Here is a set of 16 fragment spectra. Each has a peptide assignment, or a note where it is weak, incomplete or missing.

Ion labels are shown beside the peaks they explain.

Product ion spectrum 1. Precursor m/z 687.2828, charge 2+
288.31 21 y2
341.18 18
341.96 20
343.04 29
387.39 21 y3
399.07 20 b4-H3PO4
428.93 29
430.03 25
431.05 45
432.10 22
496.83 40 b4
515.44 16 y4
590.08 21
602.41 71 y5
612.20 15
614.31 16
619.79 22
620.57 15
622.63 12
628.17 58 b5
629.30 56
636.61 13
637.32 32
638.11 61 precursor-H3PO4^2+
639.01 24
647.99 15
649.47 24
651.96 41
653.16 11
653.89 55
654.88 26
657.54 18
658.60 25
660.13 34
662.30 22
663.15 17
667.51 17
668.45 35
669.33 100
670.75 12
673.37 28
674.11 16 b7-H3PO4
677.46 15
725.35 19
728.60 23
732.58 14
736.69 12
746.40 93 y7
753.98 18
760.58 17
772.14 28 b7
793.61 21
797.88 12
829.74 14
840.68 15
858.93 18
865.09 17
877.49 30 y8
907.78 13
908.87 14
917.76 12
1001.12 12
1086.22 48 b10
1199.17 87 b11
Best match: [-17.0265]-QS[+79.9663]SMMGSSQVIR - 55%; [-17.0265]-QSS[+79.9663]MMGSSQVIR - 45%
Positional isomers that this scan does not fully resolve.

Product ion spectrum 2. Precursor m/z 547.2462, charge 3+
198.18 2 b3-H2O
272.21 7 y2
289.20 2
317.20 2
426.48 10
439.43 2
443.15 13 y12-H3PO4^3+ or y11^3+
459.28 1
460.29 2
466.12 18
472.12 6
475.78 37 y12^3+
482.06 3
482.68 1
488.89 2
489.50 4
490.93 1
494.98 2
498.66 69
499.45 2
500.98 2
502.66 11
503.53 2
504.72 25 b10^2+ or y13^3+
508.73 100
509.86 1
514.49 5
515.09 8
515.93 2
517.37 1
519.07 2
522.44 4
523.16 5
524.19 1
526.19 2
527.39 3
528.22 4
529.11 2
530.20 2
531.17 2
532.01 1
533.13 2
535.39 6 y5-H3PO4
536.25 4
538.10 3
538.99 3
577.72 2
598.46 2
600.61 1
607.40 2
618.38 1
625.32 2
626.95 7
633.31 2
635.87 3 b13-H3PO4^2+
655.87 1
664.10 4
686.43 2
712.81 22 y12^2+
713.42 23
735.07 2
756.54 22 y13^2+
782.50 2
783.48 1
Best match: GASPQAIS[+79.9663]SKPPS[+79.9663]PR - 95%

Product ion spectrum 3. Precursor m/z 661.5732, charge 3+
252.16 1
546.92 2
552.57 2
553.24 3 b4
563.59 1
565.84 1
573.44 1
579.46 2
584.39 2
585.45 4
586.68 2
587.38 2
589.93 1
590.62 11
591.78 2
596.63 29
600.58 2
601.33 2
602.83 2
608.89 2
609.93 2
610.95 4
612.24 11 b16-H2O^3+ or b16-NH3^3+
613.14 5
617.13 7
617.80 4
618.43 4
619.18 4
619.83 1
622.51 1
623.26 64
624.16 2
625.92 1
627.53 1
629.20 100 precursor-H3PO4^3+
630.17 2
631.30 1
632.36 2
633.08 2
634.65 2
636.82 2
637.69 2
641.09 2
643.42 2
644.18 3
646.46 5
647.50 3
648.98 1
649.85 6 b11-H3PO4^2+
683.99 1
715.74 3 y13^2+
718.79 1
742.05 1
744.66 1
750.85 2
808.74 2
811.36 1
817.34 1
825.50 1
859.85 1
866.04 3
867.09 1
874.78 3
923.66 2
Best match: HNWDLS[+79.9663]SHDGS[+79.9663]SSGSHL - 35%; HNWDLSS[+79.9663]HDGS[+79.9663]SSGSHL - 35%
Positional isomers that this scan does not fully resolve.

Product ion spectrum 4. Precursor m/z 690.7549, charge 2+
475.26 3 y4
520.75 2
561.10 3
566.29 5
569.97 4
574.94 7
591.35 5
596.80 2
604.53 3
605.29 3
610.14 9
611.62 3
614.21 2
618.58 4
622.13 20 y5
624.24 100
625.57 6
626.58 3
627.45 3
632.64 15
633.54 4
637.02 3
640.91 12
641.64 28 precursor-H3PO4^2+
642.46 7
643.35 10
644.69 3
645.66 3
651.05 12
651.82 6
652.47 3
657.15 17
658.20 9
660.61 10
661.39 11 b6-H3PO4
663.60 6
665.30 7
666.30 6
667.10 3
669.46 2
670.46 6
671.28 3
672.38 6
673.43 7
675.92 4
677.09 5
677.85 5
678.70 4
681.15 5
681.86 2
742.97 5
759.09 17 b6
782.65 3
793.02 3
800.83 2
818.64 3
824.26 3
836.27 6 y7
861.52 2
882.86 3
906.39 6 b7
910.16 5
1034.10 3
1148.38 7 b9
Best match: FTS[+79.9663]EDVM[+15.9949]QNVD - 70%; FT[+79.9663]SEDVM[+15.9949]QNVD - 30%
Positional isomers that this scan does not fully resolve.

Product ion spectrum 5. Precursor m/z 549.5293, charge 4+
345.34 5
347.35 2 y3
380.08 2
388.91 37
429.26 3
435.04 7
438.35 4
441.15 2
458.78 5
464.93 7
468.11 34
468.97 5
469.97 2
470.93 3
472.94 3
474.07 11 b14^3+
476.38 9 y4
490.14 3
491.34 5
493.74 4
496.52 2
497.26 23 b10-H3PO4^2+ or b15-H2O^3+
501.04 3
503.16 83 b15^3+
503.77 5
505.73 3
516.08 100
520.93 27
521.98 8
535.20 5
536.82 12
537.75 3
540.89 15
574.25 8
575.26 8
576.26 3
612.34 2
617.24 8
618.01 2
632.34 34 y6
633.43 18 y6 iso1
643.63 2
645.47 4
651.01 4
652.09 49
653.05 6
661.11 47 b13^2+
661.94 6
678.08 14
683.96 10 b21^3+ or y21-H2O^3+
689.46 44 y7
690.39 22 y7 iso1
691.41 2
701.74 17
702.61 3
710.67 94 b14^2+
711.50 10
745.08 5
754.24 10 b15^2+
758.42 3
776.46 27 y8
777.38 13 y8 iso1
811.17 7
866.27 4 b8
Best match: KDGTS[+79.9663]PTVKPAASVSGGVETVK - 80%; KDGT[+79.9663]SPTVKPAASVSGGVETVK - 10%; KDGTSPT[+79.9663]VKPAASVSGGVETVK - 5%
Positional isomers that this scan does not fully resolve.

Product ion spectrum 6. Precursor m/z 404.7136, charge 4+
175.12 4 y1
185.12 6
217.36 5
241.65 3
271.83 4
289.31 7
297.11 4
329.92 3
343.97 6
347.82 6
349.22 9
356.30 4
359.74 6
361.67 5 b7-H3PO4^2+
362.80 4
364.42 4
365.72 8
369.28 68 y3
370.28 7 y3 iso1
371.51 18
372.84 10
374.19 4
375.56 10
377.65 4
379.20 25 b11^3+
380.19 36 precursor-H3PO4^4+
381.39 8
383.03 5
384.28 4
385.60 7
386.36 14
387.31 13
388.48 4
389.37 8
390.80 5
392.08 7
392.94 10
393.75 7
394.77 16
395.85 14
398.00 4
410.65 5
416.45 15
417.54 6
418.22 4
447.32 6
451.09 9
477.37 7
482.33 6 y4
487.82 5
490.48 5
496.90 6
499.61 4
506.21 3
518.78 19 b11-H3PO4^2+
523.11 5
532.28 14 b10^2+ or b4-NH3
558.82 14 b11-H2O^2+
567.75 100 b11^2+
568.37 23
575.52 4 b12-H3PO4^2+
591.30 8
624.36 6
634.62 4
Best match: RS[+79.9663]PKPSSATAALPPR - 65%; RSPKPSS[+79.9663]ATAALPPR - 20%; RSPKPS[+79.9663]SATAALPPR - 15%
Positional isomers that this scan does not fully resolve.

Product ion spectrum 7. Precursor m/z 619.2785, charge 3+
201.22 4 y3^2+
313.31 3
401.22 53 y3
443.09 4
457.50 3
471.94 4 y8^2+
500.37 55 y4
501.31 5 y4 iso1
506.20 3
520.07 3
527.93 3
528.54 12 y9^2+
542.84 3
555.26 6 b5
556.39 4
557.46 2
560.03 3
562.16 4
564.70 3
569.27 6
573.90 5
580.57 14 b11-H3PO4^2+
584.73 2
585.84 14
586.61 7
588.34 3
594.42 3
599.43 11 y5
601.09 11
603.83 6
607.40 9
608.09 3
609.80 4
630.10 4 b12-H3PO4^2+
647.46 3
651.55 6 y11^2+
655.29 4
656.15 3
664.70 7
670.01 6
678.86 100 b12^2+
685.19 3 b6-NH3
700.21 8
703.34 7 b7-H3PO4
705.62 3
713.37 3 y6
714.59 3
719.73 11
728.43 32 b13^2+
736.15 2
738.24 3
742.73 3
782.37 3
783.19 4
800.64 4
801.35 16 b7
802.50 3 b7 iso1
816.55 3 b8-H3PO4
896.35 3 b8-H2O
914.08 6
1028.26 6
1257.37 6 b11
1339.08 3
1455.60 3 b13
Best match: S[+79.9663]NSGEFVLNDNVVPER - 50%; SNS[+79.9663]GEFVLNDNVVPER - 45%
Positional isomers that this scan does not fully resolve.

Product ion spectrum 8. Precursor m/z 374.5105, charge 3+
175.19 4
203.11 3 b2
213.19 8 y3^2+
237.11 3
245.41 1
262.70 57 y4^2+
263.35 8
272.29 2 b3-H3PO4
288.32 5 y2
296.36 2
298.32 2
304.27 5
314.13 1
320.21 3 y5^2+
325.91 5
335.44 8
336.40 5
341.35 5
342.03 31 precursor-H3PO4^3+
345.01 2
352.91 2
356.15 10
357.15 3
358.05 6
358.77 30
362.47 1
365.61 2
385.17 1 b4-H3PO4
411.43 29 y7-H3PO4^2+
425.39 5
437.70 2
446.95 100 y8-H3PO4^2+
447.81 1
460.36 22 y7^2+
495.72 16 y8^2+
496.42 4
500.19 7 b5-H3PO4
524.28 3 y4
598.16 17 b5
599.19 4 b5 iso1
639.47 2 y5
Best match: MAS[+79.9663]IDVHLR - 99%

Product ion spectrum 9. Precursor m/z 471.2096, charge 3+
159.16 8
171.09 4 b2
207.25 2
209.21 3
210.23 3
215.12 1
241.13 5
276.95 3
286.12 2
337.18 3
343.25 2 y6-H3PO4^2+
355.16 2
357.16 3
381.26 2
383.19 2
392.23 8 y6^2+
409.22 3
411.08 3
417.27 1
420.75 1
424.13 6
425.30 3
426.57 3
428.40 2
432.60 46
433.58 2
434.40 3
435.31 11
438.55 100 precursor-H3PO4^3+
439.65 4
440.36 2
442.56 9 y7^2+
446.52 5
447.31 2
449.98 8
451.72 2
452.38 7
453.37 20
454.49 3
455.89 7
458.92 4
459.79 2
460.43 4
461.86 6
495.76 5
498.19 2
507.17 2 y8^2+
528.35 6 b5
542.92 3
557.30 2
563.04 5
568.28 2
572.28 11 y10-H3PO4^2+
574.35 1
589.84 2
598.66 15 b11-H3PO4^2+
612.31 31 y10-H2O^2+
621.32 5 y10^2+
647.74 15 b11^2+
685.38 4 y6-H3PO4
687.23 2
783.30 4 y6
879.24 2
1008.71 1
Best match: GLDIETPSHYT[+79.9663]V - 70%; GLDIETPS[+79.9663]HYTV - 25%
Positional isomers that this scan does not fully resolve.

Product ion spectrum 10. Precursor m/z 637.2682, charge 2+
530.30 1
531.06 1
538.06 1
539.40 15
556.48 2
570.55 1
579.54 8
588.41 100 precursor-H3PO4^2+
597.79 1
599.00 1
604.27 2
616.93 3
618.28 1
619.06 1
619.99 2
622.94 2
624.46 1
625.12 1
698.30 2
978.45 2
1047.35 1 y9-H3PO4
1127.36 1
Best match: KS[+79.9663]S[+79.9663]LSFM[+15.9949]GIK - 65%; KS[+79.9663]SLS[+79.9663]FM[+15.9949]GIK - 20%
Positional isomers that this scan does not fully resolve.

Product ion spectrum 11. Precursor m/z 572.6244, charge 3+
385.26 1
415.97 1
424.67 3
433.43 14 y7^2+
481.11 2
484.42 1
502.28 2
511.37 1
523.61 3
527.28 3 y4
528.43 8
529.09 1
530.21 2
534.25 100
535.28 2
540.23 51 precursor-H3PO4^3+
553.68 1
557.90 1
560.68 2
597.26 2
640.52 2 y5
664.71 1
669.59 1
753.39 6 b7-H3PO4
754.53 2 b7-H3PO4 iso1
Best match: RIDVISS[+79.9663]PQINHTR - 60%; RIDVIS[+79.9663]SPQINHTR - 30%
Positional isomers that this scan does not fully resolve.

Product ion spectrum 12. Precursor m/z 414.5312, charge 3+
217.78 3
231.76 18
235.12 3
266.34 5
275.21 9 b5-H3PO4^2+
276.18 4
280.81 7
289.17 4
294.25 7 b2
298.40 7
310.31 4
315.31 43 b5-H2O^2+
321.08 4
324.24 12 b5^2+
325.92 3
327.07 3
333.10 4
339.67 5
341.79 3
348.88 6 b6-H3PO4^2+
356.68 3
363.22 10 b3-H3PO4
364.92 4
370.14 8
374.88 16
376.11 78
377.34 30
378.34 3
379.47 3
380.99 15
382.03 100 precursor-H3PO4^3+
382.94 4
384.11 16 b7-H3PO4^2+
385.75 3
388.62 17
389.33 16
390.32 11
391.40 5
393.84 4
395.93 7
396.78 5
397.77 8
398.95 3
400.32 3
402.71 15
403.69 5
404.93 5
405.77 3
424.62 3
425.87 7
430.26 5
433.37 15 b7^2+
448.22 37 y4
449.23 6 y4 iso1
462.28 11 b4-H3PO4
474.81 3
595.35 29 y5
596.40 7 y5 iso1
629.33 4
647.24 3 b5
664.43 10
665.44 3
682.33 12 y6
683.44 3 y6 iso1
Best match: RHS[+79.9663]VSFATTR - 98%

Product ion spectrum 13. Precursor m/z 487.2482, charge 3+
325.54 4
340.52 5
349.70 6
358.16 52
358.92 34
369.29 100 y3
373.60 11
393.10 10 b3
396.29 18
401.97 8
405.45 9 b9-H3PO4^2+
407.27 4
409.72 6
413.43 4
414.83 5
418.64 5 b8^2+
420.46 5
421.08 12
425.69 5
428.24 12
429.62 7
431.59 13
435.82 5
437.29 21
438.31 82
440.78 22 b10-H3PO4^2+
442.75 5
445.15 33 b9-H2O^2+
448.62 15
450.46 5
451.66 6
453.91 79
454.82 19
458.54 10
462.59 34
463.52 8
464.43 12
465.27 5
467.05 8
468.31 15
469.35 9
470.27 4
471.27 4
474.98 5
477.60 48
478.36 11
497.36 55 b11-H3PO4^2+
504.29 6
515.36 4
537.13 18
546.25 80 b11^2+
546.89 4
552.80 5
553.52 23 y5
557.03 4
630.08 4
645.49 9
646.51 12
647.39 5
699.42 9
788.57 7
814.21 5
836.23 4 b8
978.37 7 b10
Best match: S[+79.9663]PKPSSATAALPPR - 80%; SPKPS[+79.9663]SATAALPPR - 5%
Positional isomers that this scan does not fully resolve.

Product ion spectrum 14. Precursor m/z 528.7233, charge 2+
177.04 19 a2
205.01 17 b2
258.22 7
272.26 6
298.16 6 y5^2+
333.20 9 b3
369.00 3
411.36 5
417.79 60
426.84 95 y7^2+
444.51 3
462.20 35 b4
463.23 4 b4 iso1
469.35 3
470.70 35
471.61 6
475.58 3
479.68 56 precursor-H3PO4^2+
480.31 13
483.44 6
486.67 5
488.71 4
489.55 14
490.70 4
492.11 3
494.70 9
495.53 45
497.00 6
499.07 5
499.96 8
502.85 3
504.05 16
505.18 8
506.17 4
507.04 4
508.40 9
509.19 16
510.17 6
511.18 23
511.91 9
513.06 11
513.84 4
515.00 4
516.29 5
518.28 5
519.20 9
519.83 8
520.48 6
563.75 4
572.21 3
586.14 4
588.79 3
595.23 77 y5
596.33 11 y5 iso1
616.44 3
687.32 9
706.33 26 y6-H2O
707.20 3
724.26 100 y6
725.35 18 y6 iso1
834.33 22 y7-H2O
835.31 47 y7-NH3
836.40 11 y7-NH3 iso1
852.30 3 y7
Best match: GFQEPSS[+79.9663]PK - 90%; GFQEPS[+79.9663]SPK - 5%
Positional isomers that this scan does not fully resolve.

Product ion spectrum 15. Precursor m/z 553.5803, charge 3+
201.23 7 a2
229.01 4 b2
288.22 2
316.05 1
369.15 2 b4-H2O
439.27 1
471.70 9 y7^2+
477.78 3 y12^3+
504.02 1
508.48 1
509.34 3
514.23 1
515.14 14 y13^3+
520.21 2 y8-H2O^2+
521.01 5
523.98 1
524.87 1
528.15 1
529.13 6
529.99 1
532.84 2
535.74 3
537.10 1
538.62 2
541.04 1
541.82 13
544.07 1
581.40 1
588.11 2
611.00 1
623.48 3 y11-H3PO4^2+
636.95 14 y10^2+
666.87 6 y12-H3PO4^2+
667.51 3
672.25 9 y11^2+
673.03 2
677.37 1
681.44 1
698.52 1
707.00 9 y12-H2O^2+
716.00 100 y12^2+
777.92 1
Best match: DLSASQDS[+79.9663]TKEELR - 65%; DLSASQDST[+79.9663]KEELR - 25%
Positional isomers that this scan does not fully resolve.

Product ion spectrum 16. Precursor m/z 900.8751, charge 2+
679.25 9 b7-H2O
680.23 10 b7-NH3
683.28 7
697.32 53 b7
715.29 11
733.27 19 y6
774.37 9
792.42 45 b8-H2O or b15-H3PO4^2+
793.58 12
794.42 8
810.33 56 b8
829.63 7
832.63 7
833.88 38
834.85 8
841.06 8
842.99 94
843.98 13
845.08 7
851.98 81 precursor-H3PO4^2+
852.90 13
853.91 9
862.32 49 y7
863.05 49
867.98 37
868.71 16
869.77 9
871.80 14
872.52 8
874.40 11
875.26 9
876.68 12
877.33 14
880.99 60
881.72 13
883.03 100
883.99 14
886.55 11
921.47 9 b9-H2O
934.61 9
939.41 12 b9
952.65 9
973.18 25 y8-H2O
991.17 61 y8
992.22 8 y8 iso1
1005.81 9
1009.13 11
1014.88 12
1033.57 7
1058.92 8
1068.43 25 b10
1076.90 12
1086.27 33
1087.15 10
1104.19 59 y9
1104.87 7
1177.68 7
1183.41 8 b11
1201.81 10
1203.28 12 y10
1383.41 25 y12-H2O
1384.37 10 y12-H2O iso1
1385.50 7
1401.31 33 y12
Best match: QGTLPTVIEEDDSS[+79.9663]ET - 45%; QGTLPTVIEEDDS[+79.9663]SET - 30%; QGTLPTVIEEDDSSET[+79.9663] - 25%
Positional isomers that this scan does not fully resolve.

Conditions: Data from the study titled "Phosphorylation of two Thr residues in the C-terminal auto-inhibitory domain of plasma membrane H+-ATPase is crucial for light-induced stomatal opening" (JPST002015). Species sampled: Arabidopsis thaliana. Guard cell protoplasts stopped with TCA; urea lysis, reduction/alkylation, Lys-C/trypsin digestion, phosphopeptide enrichment by HAMMOC (lactic acid-modified titania); nanoLC-MS/MS on C18, LTQ-Orbitrap, DDA top-10. Enzyme used for proteolysis: trypsin. The mass spectrometer was LTQ Orbitrap. The fragment scans are low resolution (about ±0.5 m/z).